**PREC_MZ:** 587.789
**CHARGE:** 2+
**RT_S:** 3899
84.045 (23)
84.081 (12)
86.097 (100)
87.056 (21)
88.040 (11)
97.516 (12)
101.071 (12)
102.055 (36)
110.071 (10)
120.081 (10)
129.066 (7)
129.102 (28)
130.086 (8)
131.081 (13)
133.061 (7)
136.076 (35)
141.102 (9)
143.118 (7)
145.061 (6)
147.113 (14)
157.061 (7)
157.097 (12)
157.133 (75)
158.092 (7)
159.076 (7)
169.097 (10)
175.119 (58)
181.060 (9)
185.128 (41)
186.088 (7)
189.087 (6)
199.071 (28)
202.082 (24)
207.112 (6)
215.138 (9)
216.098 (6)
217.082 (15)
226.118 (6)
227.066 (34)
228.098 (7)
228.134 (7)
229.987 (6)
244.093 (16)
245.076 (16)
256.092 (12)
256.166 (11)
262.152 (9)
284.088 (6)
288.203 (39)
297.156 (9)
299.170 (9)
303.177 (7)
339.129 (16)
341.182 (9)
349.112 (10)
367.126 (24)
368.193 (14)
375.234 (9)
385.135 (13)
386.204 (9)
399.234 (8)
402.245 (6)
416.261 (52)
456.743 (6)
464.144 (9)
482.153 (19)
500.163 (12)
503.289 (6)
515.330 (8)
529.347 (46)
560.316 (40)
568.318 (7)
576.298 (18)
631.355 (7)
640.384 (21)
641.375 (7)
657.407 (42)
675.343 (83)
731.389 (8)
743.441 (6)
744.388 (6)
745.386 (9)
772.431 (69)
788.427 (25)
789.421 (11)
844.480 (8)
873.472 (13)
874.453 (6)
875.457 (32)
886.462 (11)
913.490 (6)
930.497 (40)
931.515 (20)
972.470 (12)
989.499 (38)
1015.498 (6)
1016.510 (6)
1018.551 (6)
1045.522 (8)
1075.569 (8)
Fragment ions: y1 = 175.119, y2 = 288.203, y3 = 416.261, y4 = 529.347, y5 = 657.407, y6 = 772.431, y7 = 873.472, y8 = 930.497, y9 = 1045.522, b2 = 245.076, y1-NH3 = 158.092, y3-NH3 = 399.234, y5-NH3 = 640.384, y8-H2O 2+ = 456.743, b2-H2O = 227.066, b3-H2O = 284.088, b4-H2O = 385.135, b5-H2O = 500.163, a1 = 102.055, a2 = 217.082, imm(E-H2O) = 84.045, imm(L/I) = 86.097, imm(D) = 88.040, imm(Q) = 101.071
Possible sequences:
- EDGTDQLQLR 99%
Modifications: none | Monoisotopic mass: 1173.5626 Da | Bonds covered: 9 of 9 | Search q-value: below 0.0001 | Order not fixed by the main ion series: none
Looks chimeric with: ALNSIDGQISR, charge 2, m/z 587.32; its peaks: b2 = 185.128, y2 = 262.152, b3 = 299.170, y3 = 375.234, b4 = 386.204, y4 = 503.289, y5 = 560.316, y6 = 675.343, y7 = 788.427, y8 = 875.457, y9 = 989.499

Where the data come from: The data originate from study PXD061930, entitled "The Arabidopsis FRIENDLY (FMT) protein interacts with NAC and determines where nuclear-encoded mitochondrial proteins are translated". Sampled organism(s): Arabidopsis thaliana. The proteins were cleaved with trypsin. Note that the instrument was Q Exactive Plus.